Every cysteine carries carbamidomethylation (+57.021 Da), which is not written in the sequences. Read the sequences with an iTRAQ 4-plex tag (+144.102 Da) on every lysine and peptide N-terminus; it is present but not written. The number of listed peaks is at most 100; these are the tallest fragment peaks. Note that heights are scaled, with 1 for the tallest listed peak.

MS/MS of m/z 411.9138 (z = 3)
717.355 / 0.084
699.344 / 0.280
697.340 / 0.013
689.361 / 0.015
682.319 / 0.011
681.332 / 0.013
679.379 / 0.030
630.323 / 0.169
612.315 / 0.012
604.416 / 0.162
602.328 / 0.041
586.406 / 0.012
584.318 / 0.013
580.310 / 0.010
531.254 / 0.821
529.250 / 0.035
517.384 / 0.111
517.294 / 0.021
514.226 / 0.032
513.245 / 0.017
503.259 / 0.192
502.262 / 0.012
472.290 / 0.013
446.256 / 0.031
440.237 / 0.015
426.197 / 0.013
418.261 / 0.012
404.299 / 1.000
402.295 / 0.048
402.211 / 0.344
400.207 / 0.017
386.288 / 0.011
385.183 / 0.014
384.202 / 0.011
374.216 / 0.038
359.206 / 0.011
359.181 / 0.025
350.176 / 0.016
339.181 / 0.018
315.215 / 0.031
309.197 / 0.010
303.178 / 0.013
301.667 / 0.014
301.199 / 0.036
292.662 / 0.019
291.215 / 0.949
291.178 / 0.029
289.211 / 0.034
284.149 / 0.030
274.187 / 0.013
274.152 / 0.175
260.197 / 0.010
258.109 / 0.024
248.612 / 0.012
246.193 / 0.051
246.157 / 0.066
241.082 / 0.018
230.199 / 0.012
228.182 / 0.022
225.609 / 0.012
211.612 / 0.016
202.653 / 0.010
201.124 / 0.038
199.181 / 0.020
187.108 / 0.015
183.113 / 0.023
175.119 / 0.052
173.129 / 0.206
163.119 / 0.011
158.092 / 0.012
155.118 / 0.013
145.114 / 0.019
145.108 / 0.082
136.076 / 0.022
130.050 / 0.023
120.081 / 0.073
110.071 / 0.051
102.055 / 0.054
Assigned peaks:
y1	291.215
y2	404.299
y2 2+	202.653
y3	517.384
y4	604.416
b1	274.152
b2	402.211
b3	531.254
b4	630.323
b5	717.355
y1-NH3	274.187
y2-H2O	386.288
y4-H2O	586.406
b2-H2O	384.202
b2-NH3	385.183
b3-H2O	513.245
b3-NH3	514.226
b4-H2O	612.315
b5-H2O	699.344
a1	246.157
a2	374.216
a3	503.259
a4	602.328
a5	689.361
internal SI-CO	173.129
internal SI-H2O	183.113
internal VS	187.108
internal SI	201.124
internal QE	258.109
imm E	102.055
tag ion	145.108
Candidate peptides: {"EQEVSILK": "confident"}
Mods: only the fixed ones
Theoretical neutral mass: 1232.7220 Da
Error: -2.0 ppm
Explained intensity: 83%
Bond coverage: 7 of 7
Protein: Myosin-9 (Myh9, Q8VDD5)
Species: Mus musculus
Order taken from the database: none

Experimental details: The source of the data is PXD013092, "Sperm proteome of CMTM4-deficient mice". The sample was prepared from Mus musculus. Recorded for this sample: material: sperm; itraq mix: Cmtm4 knockout and wild type. Digestion was done with trypsin. Spectra from Q Exactive.